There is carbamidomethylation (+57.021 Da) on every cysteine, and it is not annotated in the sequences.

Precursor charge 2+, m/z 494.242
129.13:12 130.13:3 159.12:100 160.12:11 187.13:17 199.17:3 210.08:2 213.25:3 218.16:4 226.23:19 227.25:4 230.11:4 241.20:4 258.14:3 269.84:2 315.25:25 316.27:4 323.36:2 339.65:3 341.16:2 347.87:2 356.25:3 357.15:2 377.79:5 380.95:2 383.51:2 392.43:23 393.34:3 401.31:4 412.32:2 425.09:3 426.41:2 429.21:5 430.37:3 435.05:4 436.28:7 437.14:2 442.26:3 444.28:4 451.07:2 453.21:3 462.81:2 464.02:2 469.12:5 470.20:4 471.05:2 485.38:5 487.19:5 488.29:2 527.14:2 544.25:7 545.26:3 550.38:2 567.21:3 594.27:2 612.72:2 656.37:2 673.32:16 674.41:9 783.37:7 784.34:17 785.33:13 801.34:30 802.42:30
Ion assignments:
| m/z | ion |
|---|---|
| 159.12 | a2 |
| 801.34 | y7 |
| 315.25 | y3 or b3 |
| 392.43 | y7-H2O²⁺ |
| 187.13 | b2 |
| 784.34 | y7-NH3 |
| 673.32 | y6 or b6 |
| 544.25 | y5 |
| 783.37 | y7-H2O |
| 429.21 | y4 |
| 218.16 | y2 |
| 444.28 | b4 |
| 545.26 | y5 isotope |
Candidates:
1. SVQEDNPKA, firm
PTMs: none
Chemical formula: C40H66N12O17
Matched intensity: 53%
Neutral mass: 986.469 Da

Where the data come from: The sample was sourced from Sus scrofa domesticus. The protein sample was treated with trypsin for digestion. Fragmentation method: HCD. Fragment tolerance: 0.5 m/z.